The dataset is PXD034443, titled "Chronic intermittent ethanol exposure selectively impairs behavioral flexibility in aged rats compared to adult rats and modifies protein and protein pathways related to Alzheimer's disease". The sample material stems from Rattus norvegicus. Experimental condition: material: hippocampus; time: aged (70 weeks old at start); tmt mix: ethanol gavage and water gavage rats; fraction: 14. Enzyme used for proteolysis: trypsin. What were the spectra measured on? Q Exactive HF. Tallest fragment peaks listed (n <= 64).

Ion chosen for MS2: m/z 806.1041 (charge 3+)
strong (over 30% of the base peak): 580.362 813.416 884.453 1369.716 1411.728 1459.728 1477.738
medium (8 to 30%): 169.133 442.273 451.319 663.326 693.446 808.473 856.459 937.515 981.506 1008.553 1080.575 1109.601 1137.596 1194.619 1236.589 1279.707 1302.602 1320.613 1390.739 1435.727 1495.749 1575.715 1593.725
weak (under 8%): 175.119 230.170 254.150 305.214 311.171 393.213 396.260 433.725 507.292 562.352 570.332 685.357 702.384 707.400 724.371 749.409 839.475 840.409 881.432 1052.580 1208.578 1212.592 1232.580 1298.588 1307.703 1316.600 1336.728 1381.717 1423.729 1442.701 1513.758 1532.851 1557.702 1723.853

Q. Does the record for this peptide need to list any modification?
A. Yes, it has a TMTpro tag on the N-terminus and a TMTpro tag on K17.

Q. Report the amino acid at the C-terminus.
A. Residue: lysine (K).

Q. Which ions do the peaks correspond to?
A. 451.319: y1 +K[+304.2071] | 580.362: y2 +E | 693.446: y3 +I | 808.473: y4 +D | 937.515: y5 +E | 1008.553: y6 +A | 1109.601: y7 +T | 1279.707: y9 +GL | 1336.728: y10 +G | 1532.851: y12 +PV | 442.273: b1 +[+304.2071]-H | 570.332: b2 +Q | 685.357: b3 +D | 813.416: b4 +Q | 884.453: b5 +A | 981.506: b6 +P | 1080.575: b7 +V | 1137.596: b8 +G | 1194.619: b9 +G | 1307.703: b10 +L | 1723.853: b14 | 562.352: y2-H2O | 433.725: b5-H2O^2 | 1390.739: b11-H2O | 856.459: a5 | 1052.580: a7 | 254.150: internal PVG | 311.171: internal PVGG | 305.214: intact tag

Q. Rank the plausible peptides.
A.
1. [+304.2071]-HQDQAPVGGLTAEDIEK[+304.2071] 99%